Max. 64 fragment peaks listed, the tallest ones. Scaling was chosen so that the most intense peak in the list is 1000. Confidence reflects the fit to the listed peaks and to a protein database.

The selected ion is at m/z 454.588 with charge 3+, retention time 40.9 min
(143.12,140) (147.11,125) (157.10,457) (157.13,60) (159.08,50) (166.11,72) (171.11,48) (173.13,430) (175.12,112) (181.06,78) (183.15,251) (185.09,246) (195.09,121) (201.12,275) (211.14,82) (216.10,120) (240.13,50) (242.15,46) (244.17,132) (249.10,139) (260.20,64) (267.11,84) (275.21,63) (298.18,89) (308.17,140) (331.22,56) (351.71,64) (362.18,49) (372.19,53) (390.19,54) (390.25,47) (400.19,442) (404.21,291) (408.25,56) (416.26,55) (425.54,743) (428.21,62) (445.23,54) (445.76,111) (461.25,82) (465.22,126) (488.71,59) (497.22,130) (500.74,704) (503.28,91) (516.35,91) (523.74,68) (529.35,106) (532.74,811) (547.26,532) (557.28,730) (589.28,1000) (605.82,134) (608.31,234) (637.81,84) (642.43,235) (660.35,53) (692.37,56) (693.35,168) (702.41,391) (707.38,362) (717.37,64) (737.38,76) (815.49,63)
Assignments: 147.11 -> y1 | 275.21 -> y2 | 516.35 -> y4 | 702.41 -> y6 | 351.71 -> y6^2+ | 815.49 -> y7 | 408.25 -> y7^2+ | 400.19 -> b3 | 547.26 -> b4 | 660.35 -> b5 | 717.37 -> b6 | 372.19 -> a3
Peptide call: RNEFLGELQKK
Est. probability: 99%
Runners-up: none close
Matched intensity: 17%; Backbone bonds with an ion: 7 of 10; Measured neutral mass: 1360.742 Da

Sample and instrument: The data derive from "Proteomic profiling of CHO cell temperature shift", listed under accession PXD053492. Species sampled: Cricetulus griseus. Conditions of this sample: strain: CHO-K1 (monoclonal antibody producing); material: cells; medium: SFM-II; treatment: temperature shift to 31 °C. The proteins were cleaved with trypsin. Peptides were fragmented with HCD and the spectra were recorded on Orbitrap Eclipse.